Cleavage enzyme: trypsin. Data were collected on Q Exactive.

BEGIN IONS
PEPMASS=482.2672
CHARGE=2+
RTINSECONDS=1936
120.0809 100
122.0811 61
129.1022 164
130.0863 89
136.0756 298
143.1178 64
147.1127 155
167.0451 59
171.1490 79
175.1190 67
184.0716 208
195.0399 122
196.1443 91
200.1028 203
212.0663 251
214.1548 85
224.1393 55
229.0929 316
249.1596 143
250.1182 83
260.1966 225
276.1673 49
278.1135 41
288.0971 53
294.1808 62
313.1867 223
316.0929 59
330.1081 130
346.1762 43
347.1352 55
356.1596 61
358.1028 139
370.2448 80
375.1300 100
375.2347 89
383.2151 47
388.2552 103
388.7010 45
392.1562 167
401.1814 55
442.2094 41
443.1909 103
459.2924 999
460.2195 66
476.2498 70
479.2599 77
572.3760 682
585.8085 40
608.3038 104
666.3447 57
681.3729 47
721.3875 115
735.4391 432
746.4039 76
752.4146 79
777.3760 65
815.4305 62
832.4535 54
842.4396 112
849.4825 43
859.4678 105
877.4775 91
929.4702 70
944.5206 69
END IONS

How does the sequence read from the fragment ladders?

Precursor (2+) at m/z 482.2672: neutral mass 962.520 Da.

We read the y series from the C-terminus, starting from water plus a proton (19.018):
y1 147.1127: +128.0949 = K
y2 260.1966: +113.0839 = L/I
y3 388.2552: +128.0586 = Q
y4 459.2924: +71.0372 = A
y5 572.3760: +113.0836 = L/I
y6 735.4391: +163.0631 = Y
y7 849.4825: +114.0434 = N
The whole peptide (MH+) lies 114.04 above the last y ion, matching N

The b series is read from the N-terminus and starts from a proton (1.007):
b2 229.0929: +228.0856 = possibly M + P, or N + N
b3 392.1562: +163.0633 = Y

The matched peptide is NNYIAQIK, calculated mass 962.519 Da. Telling L from I takes more than these masses.

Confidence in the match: confident
Annotation:
y1-H2O 129.1022
y1-NH3 130.0863
Imm-Y 136.0756
y1 147.1127
int AQ 200.1028
b2-NH3 212.0663
b2 229.0929
int NY-CO 250.1182
y2 260.1966
int NY 278.1135
int IAQ 313.1867
y3-H2O 370.2448
b3-NH3 375.1300
y3 388.2552
b3 392.1562
y4 459.2924
int YIAQ 476.2498
y5 572.3760
y6 735.4391
y7-NH3 832.4535
y7 849.4825